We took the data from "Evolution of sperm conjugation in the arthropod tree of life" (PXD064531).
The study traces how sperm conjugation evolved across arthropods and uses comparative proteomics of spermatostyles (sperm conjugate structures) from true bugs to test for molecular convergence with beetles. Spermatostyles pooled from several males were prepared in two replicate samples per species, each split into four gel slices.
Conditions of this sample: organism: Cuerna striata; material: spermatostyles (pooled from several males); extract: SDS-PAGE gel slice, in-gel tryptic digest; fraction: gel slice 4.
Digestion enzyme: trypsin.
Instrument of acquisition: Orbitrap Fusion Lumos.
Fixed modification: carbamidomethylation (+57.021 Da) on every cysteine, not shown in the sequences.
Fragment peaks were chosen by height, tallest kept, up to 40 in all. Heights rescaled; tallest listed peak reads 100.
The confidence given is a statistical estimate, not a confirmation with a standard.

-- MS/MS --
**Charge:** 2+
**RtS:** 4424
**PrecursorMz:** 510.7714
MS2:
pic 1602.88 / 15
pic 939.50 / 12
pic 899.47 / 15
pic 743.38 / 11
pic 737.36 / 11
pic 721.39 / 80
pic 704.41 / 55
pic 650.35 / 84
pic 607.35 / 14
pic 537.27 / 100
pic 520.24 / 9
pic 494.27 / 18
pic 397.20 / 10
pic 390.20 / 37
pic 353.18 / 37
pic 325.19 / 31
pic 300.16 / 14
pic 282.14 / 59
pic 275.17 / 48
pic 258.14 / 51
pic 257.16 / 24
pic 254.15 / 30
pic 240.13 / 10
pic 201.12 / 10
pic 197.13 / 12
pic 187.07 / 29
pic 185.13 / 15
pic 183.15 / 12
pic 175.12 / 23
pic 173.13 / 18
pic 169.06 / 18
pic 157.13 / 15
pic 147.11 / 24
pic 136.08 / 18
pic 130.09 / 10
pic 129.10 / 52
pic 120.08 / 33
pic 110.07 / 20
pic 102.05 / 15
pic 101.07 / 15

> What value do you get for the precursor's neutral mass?
1019.528 Da, from (m/z − 1.00728) × 2.

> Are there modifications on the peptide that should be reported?
No, none to report.

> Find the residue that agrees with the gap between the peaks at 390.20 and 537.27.
The spacing of 147.07 matches phenylalanine (F), whose residue mass is 147.07.

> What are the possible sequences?
EGLALFDQK, probability 0.99

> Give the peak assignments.
y(1) = 147.11; y(2) = 275.17; y(3) = 390.20; y(4) = 537.27; y(5) = 650.35; y(6) = 721.39; b(2) = 187.07; b(3) = 300.16; y(1)-18 = 129.10; y(1)-17 = 130.09; y(2)-18 = 257.16; y(2)-17 = 258.14; y(4)-17 = 520.24; b(2)-18 = 169.06; b(3)-18 = 282.14; b(4)-18 = 353.18; a(1) = 102.05; int. LA-28 = 157.13; int. LA = 185.13; immonium F = 120.08

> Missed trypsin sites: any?
Zero.

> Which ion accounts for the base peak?
That's y(4) at m/z 537.27, in other words the last 4 residues (FDQK), charge 1+.